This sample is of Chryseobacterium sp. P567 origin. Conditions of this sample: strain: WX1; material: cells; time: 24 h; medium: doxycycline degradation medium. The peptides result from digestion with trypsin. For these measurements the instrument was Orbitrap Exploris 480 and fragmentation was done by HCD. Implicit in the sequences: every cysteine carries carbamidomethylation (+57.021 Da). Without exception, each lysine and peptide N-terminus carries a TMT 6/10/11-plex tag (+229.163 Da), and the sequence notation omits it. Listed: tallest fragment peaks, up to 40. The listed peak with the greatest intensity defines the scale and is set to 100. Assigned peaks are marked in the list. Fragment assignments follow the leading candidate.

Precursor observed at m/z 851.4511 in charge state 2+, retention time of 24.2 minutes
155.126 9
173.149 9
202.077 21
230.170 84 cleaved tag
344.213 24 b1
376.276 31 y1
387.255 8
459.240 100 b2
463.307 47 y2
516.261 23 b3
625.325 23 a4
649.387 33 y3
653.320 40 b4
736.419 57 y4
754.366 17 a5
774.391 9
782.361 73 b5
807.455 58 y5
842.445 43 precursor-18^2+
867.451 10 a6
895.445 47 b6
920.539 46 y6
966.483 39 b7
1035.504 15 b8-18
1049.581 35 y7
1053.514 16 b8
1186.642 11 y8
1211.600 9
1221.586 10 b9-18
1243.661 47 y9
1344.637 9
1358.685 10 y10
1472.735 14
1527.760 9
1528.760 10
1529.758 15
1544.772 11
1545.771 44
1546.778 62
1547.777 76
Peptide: NDGHELASWSK - confident
Modifications: only the fixed ones
Molecular formula: C69[13C]8H118N18[15N]2O23
Calculated mass: 1700.8888 Da
Mass error: -0.7 ppm
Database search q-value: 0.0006
Precursor neutral mass: 1700.888 Da